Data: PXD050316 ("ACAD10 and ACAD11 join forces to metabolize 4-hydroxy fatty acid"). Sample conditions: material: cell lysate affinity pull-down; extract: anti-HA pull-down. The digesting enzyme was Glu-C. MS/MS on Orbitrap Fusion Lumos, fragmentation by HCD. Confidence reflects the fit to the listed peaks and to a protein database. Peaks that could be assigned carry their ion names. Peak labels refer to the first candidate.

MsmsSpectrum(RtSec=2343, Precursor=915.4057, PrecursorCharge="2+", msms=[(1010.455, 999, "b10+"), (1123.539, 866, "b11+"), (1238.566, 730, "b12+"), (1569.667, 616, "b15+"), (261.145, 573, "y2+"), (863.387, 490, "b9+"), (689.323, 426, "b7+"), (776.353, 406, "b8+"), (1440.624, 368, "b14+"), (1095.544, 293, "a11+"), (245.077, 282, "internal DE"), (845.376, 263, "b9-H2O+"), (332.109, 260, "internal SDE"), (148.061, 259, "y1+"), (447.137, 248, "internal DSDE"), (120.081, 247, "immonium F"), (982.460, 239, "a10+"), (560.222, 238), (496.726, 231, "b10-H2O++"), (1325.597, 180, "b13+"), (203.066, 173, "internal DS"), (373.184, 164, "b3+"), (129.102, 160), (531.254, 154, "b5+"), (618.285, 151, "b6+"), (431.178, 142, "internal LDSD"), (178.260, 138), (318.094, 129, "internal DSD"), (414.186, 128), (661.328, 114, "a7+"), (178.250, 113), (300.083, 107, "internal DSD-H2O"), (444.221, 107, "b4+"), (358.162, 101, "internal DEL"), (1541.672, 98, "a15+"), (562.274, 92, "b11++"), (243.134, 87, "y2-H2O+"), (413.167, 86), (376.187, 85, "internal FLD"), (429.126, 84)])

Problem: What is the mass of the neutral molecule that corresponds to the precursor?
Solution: It is 1828.797 Da, since (m/z − 1.00728) × 2 gives that value.

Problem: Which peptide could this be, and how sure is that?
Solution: RTDASSASSFLDSDELE (confident, 99%)

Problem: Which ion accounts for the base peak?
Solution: m/z 1010.455 is labelled b10+, which refers to the first 10 residues (RTDASSASSF), charge 1+.

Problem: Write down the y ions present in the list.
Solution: y1 and y2.

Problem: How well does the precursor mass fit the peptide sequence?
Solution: From the calculated m/z, 915.4054, an error of +0.3 ppm follows.

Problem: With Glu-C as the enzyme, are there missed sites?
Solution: 1 missed, following E15.